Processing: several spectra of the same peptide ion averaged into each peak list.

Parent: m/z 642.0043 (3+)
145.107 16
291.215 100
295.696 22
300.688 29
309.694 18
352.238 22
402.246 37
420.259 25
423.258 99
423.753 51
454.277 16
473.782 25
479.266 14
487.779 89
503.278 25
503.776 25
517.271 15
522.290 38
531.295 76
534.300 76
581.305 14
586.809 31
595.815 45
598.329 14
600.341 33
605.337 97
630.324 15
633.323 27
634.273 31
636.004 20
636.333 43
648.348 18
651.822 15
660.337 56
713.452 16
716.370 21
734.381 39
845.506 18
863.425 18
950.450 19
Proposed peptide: (itraq4)-K(itraq4)NSLNESEEANEK(itraq4) (firm, 99%)
PTMs: an iTRAQ 4-plex tag on the N-terminus, an iTRAQ 4-plex tag on K1 and an iTRAQ 4-plex tag on K13 | Elemental formula: C71[13C]9H134N21[15N]3O30 | Share of listed intensity explained: 80% | Order not shown by the fragments: K1-S3, L4-N5
Ion assignments:
| m/z | ion |
|---|---|
| 291.215 | y1 |
| 420.259 | y2 |
| 534.300 | y3 |
| 605.337 | y4 |
| 734.381 | y5 |
| 863.425 | y6 |
| 950.450 | y7 |
| 309.694 | b3²⁺ |
| 845.506 | b5 |
| 423.258 | b5²⁺ |
| 487.779 | b6²⁺ |
| 531.295 | b7²⁺ |
| 595.815 | b8²⁺ |
| 660.337 | b9²⁺ |
| 402.246 | y2-H2O |
| 517.271 | y3-NH3 |
| 716.370 | y5-H2O |
| 300.688 | b3-H2O²⁺ |
| 713.452 | b4-H2O |
| 479.266 | b6-NH3²⁺ |
| 522.290 | b7-H2O²⁺ |
| 586.809 | b8-H2O²⁺ |
| 651.822 | b9-NH3²⁺ |
| 636.004 | parent-H2O³⁺ |
| 636.333 | parent-NH3³⁺ |
| 145.107 | cleaved tag |
| 423.753 | b5²⁺ iso1 |

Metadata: The sample was taken from Plasmodium falciparum. Spectra were acquired by HCD fragmentation.